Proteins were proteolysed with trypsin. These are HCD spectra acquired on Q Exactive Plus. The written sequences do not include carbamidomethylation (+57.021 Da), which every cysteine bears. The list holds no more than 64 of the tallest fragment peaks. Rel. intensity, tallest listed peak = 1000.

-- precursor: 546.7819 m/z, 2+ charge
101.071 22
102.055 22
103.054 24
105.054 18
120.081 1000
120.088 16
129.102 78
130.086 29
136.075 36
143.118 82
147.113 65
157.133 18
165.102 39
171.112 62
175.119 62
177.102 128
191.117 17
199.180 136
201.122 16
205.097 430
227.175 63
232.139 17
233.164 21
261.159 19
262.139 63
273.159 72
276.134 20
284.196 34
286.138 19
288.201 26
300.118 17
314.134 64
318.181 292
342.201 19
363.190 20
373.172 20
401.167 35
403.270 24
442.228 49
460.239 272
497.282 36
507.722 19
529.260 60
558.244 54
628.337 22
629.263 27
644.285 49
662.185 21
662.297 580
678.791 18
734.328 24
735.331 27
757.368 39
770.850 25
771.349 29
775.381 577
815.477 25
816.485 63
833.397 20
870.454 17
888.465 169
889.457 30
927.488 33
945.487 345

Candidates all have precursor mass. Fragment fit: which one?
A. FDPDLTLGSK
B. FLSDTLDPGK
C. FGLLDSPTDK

FGLLDSPTDK, labeled C. The matched b and y ions number 2 for A, 3 for B and 10 for C.

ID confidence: 99%
Explained peaks: imm(F) (120.081), y1-18 (129.102), y1-17 (130.086), int(GL-28) (143.118), y1 (147.113), int(GL) (171.112), a2 (177.102), int(LL-28) (199.180), b2 (205.097), int(LL) (227.175), y2 (262.139), int(GLL) (284.196), int(SPT) (286.138), int(DSP) (300.118), int(PTD) (314.134), b3 (318.181), int(LLD) (342.201), y3 (363.190), int(DSPT) (401.167), y4-18 (442.228), y4 (460.239), y5-18 (529.260), y6-18 (644.285), y6 (662.297), y7-18 (757.368), y7 (775.381), y8-18 (870.454), y8 (888.465), y9 (945.487)